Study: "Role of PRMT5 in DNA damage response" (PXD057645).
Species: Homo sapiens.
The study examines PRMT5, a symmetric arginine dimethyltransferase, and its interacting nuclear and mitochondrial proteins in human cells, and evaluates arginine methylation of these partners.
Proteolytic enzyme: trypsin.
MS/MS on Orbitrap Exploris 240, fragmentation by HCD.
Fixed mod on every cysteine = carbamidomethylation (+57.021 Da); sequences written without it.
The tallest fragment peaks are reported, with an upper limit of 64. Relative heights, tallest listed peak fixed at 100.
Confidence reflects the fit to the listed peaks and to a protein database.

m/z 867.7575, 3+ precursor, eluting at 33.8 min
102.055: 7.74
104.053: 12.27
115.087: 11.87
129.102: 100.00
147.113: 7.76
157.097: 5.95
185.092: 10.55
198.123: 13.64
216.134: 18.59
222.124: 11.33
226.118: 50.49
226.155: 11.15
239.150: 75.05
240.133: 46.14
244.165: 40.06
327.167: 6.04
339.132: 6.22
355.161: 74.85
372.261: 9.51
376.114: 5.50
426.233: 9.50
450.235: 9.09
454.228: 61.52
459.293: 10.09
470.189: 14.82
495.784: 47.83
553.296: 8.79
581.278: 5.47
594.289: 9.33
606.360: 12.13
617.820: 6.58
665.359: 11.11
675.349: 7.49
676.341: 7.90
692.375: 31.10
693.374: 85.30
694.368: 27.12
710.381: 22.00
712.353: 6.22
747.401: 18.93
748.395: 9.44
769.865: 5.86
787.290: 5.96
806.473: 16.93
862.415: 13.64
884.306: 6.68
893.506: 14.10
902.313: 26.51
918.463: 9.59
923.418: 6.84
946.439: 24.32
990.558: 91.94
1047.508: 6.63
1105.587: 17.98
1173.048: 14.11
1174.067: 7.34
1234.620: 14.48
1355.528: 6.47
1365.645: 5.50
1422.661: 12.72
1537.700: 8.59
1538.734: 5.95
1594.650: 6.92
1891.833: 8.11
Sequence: QKPQEVPQEN[Deamidated]GMEDPSISFSKPK (80%); or QKPQEVPQ[Deamidated]ENGMEDPSISFSKPK (5%); or another sequence or form (15%)
Organism: Homo sapiens
Measured neutral mass: 2600.251 Da
Marked peaks (top candidate): y1 (147.113); y2 (244.165); y3 (372.261); y4 (459.293); y5 (606.360); y7 (806.473); y8 (893.506); y9 (990.558); y9++ (495.784); y10 (1105.587); y10++ (553.296); y11 (1234.620); y11++ (617.820); y17++ (946.439); y21++ (1173.048); b6 (710.381); y1-H2O (129.102); y2-H2O (226.155); b2-H2O (239.150); b2-NH3 (240.133); b5-NH3 (594.289); b6-H2O (692.375); b8-NH3 (918.463); b9-NH3 (1047.508); b10-H2O++ (581.278); b14-NH3 (1594.650); b17-NH3 (1891.833); internal PS-CO (157.097); internal PS (185.092); internal PQ-CO (198.123); internal SK (216.134); internal PQ (226.118); internal PQE (355.161); internal MED (376.114); internal SFSK (450.235); internal PQEV (454.228); internal PQEN[Deamidated] (470.189); Imm-E (102.055); Imm-M (104.053)